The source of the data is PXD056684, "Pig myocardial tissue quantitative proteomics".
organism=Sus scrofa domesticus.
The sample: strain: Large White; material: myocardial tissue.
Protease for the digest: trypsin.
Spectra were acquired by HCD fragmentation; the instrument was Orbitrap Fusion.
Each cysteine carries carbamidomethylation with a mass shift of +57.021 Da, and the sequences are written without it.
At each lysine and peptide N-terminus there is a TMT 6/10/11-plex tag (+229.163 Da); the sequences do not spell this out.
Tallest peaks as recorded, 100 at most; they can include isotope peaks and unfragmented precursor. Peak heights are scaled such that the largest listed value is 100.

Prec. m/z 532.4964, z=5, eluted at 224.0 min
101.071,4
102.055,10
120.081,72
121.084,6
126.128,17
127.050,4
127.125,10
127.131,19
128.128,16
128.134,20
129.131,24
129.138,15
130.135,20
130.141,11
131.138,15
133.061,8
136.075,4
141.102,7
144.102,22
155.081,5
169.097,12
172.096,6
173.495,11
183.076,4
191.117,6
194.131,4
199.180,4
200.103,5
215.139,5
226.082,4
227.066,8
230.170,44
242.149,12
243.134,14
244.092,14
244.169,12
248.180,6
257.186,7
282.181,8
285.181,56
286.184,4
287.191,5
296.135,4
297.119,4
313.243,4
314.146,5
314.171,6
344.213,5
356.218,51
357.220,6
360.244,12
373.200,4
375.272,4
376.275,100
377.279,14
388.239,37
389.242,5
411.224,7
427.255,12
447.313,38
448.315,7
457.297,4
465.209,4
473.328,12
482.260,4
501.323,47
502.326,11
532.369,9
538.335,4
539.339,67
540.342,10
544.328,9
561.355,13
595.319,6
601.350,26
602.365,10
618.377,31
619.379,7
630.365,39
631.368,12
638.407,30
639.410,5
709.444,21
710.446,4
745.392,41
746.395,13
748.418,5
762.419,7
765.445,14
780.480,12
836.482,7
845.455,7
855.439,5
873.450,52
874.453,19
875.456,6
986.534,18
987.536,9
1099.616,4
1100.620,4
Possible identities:
- GTLEDQIIQANPALEAFGNAK | 99%
PTMs: only the fixed ones; Formula: C112[13C]8H194N28[15N]2O37; Share of listed intensity explained: 69%; Bond coverage: 14 of 20; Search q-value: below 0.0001; Neutral mass: 2657.446 Da; Residues the ladder does not order: Q9-E15
Labelled peaks:
y(1)	376.275
y(2)	447.313
y(3)	561.355
y(4)	618.377
y(5)	765.445
y(6)	836.482
b(1)	287.191
b(2)	388.239
b(3)	501.323
b(4)	630.365
b(5)	745.392
b(6)	873.450
b(7)	986.534
b(8)	1099.616
y(3)-NH3	544.328
y(4)-NH3	601.350
y(5)-NH3	748.418
b(6)-H2O	855.439
a(2)	360.244
a(3)	473.328
a(6)	845.455
internal-PA-CO	141.102
internal-PA	169.097
internal-QA	200.103
internal-TL	215.139
internal-QI	242.149
internal-LE	243.134
internal-DQ	244.092
internal-PAL	282.181
internal-QAN	314.146
internal-ALE	314.171
internal-PALE	411.224
internal-PALEA	482.260
Imm-Q	101.071
Imm-E	102.055
Imm-F	120.081
intact tag	230.170
tag reporter	126.128
tag reporter	127.125
tag reporter	127.131
tag reporter	128.128
tag reporter	128.134
tag reporter	129.131
tag reporter	129.138
tag reporter	130.135
tag reporter	130.141
tag reporter	131.138
Imm-F isotope	121.084
y(1) isotope	377.279
b(2) isotope	389.242
y(2) isotope	448.315
b(3) isotope	502.326
y(4) isotope	619.379
b(4) isotope	631.368
b(5) isotope	746.395
b(6) isotope	874.453
b(6) 2nd isotope	875.456
b(7) isotope	987.536
b(8) isotope	1100.620